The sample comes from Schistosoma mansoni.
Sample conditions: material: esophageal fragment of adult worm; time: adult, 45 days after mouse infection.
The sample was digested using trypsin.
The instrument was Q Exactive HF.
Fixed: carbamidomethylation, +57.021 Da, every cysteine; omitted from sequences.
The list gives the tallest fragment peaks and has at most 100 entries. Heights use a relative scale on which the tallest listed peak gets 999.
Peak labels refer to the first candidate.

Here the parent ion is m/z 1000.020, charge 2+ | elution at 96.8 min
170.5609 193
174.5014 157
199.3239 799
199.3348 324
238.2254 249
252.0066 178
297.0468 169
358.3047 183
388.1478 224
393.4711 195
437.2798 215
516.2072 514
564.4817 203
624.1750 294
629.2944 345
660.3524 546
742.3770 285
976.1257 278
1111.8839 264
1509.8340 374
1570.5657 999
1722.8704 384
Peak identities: 660.3524 is y6, 388.1478 is b3, 516.2072 is b4, 629.2944 is b5, 742.3770 is b6
Matches: {"[Gln->pyro-Glu]-QFEQILEIVQQPTDVTK": "high, 90%"}
Calculated monoisotopic mass: 1998.0310 Da; Share of listed intensity explained: 26%; Bond coverage: 5 of 16; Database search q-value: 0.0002; Protein: TPR_REGION domain-containing protein (A0A3Q0KUD7); Protein positions: 206-222; Protein's organism: Schistosoma mansoni; Precursor neutral mass: 1998.025 Da; Order not shown by the fragments: Q1-E3, E7-Q11, P12-K17